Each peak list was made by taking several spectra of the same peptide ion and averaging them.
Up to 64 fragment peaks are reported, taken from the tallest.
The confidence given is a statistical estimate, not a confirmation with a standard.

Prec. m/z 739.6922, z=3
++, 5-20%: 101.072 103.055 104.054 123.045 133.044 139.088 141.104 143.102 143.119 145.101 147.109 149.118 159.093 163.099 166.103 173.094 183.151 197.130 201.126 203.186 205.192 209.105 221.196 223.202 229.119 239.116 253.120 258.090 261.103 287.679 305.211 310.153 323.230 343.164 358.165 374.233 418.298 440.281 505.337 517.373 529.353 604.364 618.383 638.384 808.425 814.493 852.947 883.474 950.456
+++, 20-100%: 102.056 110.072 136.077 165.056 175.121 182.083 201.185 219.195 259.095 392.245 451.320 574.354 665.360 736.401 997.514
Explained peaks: 182.083 -> y1 +Y, 253.120 -> y2 +A, 392.245 -> b1 +[iTRAQ8plex]-S, 505.337 -> b2 +L, 665.360 -> b3 +C[Carbamidomethyl], 736.401 -> b4 +A, 883.474 -> b5 +F, 997.514 -> b7 +GG, 852.947 -> b14^2, 808.425 -> b13-H2O^2, 310.153 -> THA internal, 343.164 -> GGLD internal, 102.056 -> imm E, 104.054 -> imm M, 110.072 -> imm H, 133.044 -> imm C(cam), 136.077 -> imm Y, 305.211 -> whole tag
Candidates: {"[iTRAQ8plex]-SLC[Carbamidomethyl]AFGGLDAVTHAMEAY": "near certain, 99%"}
Mods: an iTRAQ 8-plex tag on the N-terminus and carbamidomethylation on C3
Formula: C90[13C]7H149N24[15N]O30S2
Calculated mass: 2216.0549 Da
Explained intensity: 45%
Bonds covered: 9 of 17
From protein: Bifunctional aldehyde-alcohol dehydrogenase AdhE (adhE, P0A9Q7)
Protein positions: 645-662
Species: Escherichia coli
Order taken from the database: L8-A14, M15-E16

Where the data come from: Sample origin: Escherichia coli. The fragments were produced by HCD.